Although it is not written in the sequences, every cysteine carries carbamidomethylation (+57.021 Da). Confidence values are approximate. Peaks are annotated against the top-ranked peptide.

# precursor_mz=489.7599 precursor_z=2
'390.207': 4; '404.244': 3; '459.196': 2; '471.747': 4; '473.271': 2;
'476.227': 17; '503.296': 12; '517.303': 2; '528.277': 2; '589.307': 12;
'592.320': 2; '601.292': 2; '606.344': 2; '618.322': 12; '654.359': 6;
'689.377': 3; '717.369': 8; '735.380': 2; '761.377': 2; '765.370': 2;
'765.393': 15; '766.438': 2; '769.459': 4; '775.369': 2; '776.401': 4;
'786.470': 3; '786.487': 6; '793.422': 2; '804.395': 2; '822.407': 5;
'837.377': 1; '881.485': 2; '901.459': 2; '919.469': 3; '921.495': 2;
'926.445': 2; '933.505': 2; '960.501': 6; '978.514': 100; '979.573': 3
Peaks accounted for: 390.207 y3, 503.296 y4, 618.322 y5, 765.393 y6, 921.495 y7, 476.227 b4, 589.307 b5, 717.369 b6, 804.395 b7, 601.292 y5-NH3, 459.196 b4-NH3, 689.377 a6, 776.401 a7, 978.514 parent
Potential peptides: {"GRFDLQSR": "99%"}
Modified residues: none | Chemical formula: C41H67N15O13 | Monoisotopic mass: 977.5043 Da | Precursor mass error: +1.0 ppm | Explained intensity: 73% | Bond coverage: 7 of 7

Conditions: Origin (species): Adineta vaga. The sample: material: whole animal soluble protein extract. Peptides were generated by digestion with trypsin. Analysis was carried out on timsTOF Pro.